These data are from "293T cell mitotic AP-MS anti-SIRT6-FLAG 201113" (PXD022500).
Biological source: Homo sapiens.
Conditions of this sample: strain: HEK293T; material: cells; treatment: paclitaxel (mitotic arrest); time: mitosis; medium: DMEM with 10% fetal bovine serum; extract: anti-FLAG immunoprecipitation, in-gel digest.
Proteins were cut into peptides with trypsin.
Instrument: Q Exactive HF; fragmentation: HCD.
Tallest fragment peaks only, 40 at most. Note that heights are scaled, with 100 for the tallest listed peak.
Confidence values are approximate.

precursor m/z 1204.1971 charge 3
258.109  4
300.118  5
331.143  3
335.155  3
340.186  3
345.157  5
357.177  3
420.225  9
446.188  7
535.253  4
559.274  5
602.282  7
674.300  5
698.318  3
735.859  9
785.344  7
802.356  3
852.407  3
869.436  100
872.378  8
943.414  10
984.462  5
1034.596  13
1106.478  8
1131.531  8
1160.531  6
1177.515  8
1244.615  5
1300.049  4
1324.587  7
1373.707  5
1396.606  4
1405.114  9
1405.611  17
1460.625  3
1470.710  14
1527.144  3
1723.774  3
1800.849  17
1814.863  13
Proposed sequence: TSEQLDQPISAC[Carbamidomethyl]C[Carbamidomethyl]FNHNGNIFAYASSYDWSK
Chance of being right: 0.90
Modified residues: carbamidomethylation on C12 and carbamidomethylation on C13; Chemical formula: C157H224N42O53S2; Error: +3.6 ppm; Explained intensity: 36%; Cleavages seen: 14 of 30; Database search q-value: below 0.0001; Protein match: mRNA export factor RAE1 (RAE1, P78406); Species: Homo sapiens; Order not fixed by the main ion series: T1-Q4, P8-I9, S10-I20, W29-K31
Peak identities:
258.109  4 "unassigned"
300.118  5 "b3-H2O"
331.143  3 "unassigned"
335.155  3 "unassigned"
340.186  3 "unassigned"
345.157  5 "unassigned"
357.177  3 "int. QLD"
420.225  9 "y3"
446.188  7 "b4"
535.253  4 "y4"
559.274  5 "b5"
602.282  7 "unassigned"
674.300  5 "b6"
698.318  3 "y5"
735.859  9 "unassigned"
785.344  7 "y6"
802.356  3 "b7"
852.407  3 "unassigned"
869.436  100 "unassigned"
872.378  8 "y7"
943.414  10 "y8"
984.462  5 "unassigned"
1034.596  13 "unassigned"
1106.478  8 "y9"
1131.531  8 "unassigned"
1160.531  6 "unassigned"
1177.515  8 "y10"
1244.615  5 "unassigned"
1300.049  4 "y22++"
1324.587  7 "y11"
1373.707  5 "unassigned"
1396.606  4 "y24-NH3++"
1405.114  9 "y24++"
1405.611  17 "y24++ 13C"
1460.625  3 "y25-NH3++"
1470.710  14 "unassigned"
1527.144  3 "unassigned"
1723.774  3 "unassigned"
1800.849  17 "unassigned"
1814.863  13 "unassigned"